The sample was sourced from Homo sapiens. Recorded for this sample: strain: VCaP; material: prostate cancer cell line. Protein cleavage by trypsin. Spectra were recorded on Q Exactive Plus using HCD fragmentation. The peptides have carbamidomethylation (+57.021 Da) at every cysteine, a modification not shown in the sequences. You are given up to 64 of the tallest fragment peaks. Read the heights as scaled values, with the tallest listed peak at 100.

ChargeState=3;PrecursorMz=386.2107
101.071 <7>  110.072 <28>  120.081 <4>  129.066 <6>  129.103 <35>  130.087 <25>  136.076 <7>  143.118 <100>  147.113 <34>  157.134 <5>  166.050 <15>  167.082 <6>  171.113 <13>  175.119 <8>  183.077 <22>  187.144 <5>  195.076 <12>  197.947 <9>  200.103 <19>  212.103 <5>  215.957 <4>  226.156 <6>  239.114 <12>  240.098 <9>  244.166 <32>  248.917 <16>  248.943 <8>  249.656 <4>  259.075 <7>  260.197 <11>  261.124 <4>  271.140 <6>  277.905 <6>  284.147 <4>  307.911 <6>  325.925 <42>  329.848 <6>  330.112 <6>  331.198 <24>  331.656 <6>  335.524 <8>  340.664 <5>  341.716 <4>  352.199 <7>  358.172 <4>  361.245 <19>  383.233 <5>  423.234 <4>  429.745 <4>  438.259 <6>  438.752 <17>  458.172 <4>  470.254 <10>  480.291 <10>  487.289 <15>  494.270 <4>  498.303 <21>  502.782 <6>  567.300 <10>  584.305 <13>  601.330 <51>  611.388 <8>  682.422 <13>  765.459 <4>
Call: AQQM(+15.99)ALHTLK
Certainty: near certain, 99%
Calculated monoisotopic mass: 1155.6070 Da
Mass error: +2.8 ppm
Matched intensity: 34%
Backbone bonds with an ion: 7 of 9
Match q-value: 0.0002
Matched peaks:
147.113 y1
260.197 y2
361.245 y3
498.303 y4
249.656 y4^2
611.388 y5
682.422 y6
341.716 y6^2
200.103 b2
129.103 y1-H2O
130.087 y1-NH3
480.291 y4-H2O
765.459 y7-CH4SO
470.254 y8-H2O^2
183.077 b2-NH3
458.172 b4-NH3
352.199 internal-LHT
423.234 internal-ALHT
101.071 imm(Q)
110.072 imm(H)